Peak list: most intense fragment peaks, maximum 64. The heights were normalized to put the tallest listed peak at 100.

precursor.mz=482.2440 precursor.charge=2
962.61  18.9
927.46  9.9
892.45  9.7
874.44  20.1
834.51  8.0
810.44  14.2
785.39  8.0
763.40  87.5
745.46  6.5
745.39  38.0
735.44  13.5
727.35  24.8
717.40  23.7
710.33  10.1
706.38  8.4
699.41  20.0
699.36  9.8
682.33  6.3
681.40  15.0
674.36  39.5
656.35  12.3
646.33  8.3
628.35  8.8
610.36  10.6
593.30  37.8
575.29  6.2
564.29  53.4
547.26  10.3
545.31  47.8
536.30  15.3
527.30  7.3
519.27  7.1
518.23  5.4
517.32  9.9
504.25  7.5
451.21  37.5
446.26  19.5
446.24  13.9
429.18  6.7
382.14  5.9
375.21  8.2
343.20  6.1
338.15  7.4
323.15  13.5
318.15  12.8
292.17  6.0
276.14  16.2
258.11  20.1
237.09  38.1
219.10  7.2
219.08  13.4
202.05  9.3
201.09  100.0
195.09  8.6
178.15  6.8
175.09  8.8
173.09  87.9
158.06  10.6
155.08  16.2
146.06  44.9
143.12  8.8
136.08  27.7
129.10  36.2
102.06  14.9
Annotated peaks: {"y2 +EA": 219.10, "y4 +KV": 446.26, "y5 +M(ox)": 593.30, "y6 +L": 706.38, "y7 +G": 763.40, "y8 +E": 892.45, "b2 +AE": 201.09, "b3 +G": 258.11, "b5 +LM(ox)": 518.23, "b6 +K": 646.33, "b7 +V": 745.39, "b8 +E": 874.44, "y5-H2O": 575.29, "y7-CH4SO": 699.41, "b7-CH4SO": 681.40, "b8-CH4SO": 810.44, "a2": 173.09, "a7": 717.40, "int. GLM(ox)": 318.15, "int. M(ox)KV": 375.21, "int. GLM(ox)K": 446.24, "int. M(ox)KVE": 504.25, "imm(E)": 102.06}
Sequence: AEGLM(ox)KVEA
How sure: 99%
Competing matches: nothing close
Elemental formula: C40H70N10O15S; Theoretical neutral mass: 962.4743 Da; Error: -0.9 ppm; Share of listed intensity explained: 47%; Bond coverage: 8 of 8; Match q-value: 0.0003; Source protein: Solute carrier family 38 member 10 (SLC38A10, Q9HBR0); Observed mass: 962.473 Da; Order taken from the database: none

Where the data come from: Organism(s): Homo sapiens. Recorded for this sample: strain: HCT116; material: colon cancer cells. The peptides were measured without protease digestion. Run on Orbitrap Fusion Lumos.